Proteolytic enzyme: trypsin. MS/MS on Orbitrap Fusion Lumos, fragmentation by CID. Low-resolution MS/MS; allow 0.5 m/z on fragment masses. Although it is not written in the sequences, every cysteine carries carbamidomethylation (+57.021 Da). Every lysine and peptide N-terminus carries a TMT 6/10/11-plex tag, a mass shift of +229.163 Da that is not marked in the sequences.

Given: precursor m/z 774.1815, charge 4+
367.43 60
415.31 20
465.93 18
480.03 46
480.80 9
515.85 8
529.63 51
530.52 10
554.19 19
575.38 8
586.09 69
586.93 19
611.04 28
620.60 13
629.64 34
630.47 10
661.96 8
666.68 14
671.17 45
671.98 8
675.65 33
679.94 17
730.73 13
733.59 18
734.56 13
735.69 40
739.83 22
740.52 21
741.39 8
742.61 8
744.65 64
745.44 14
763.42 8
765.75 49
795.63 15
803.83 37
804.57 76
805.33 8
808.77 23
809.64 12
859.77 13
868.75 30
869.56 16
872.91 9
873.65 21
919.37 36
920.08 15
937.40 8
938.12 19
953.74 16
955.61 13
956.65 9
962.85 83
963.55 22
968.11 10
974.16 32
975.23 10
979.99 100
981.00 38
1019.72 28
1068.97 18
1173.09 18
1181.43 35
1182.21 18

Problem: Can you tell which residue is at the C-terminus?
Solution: K = lysine.

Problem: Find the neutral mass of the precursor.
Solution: 3092.697 Da. Working: subtract the proton mass 1.00728 from the m/z, then multiply by 4.

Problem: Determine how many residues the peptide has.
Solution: 20 residues long.

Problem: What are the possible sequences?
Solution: KLEEVLSTEGAEENGNSDKK
Probability correct: 99%

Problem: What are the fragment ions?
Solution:
| m/z | ion |
|---|---|
| 367.43 | y2++ |
| 415.31 | b3++ |
| 480.03 | b4++ |
| 529.63 | b5++ |
| 586.09 | b6++ |
| 611.04 | y7++ |
| 629.64 | b7++ |
| 675.65 | y8++ |
| 679.94 | b8++ or y15+++ |
| 733.59 | y2 |
| 744.65 | b9++ |
| 803.83 | y11++ |
| 808.77 | b11++ |
| 868.75 | y12++ |
| 872.91 | b12++ |
| 919.37 | y13++ |
| 937.40 | b13++ |
| 962.85 | y14++ |
| 1068.97 | y16++ |
| 1181.43 | b18++ |

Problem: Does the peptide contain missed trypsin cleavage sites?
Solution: Yes, 2: after K1 and K19.

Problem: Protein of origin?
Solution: Protein phosphatase 1G (PPM1G, O15355), residues 521 to 540.

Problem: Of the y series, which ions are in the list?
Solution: y2, y7, y8, y11, y12, y13, y14 and y16.

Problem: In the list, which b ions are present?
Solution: b3, b4, b5, b6, b7, b9, b11, b12, b13 and b18.